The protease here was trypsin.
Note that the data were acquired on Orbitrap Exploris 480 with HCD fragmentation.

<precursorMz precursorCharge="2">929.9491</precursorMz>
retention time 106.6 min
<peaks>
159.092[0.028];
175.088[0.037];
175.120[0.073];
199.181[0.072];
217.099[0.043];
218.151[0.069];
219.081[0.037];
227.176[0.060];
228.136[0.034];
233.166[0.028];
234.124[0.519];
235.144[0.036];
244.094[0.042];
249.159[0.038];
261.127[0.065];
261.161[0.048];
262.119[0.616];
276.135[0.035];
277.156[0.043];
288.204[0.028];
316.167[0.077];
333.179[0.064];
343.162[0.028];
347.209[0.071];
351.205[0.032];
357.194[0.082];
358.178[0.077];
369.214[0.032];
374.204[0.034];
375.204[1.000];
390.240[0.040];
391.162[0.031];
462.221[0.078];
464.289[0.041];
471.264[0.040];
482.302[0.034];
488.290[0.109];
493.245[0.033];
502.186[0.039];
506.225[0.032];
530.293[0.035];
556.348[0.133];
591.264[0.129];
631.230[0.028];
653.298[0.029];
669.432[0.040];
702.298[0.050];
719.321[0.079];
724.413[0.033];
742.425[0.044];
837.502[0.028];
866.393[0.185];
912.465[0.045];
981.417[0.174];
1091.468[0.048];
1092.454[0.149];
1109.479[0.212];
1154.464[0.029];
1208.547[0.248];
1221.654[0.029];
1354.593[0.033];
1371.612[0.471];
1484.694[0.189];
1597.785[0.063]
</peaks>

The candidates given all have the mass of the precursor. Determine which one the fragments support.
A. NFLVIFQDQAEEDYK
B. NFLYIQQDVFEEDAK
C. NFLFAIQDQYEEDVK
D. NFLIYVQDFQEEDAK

D, i.e. NFLIYVQDFQEEDAK.

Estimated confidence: very strong
Ion assignments: y2 = 218.151, y3 = 333.179, y4 = 462.221, y5 = 591.264, y6 = 719.321, y7 = 866.393, y8 = 981.417, y9 = 1109.479, y10 = 1208.547, y11 = 1371.612, y12 = 1484.694, y13 = 1597.785, b2 = 262.119, b3 = 375.204, b4 = 488.290, y6-NH3 = 702.298, y9-H2O = 1091.468, y9-NH3 = 1092.454, y11-NH3 = 1354.593, b3-H2O = 357.194, b3-NH3 = 358.178, b4-NH3 = 471.264, a2 = 234.124, a3 = 347.209, internal-LI-CO = 199.181, internal-LI = 227.176, internal-VQ = 228.136, internal-FL-CO = 233.166, internal-QD = 244.094, internal-IY-CO = 249.159, internal-FL = 261.161, internal-FQ = 276.135, internal-IY = 277.156, internal-VQD = 343.162, internal-LIY = 390.240, internal-QDF = 391.162, internal-YVQD = 506.225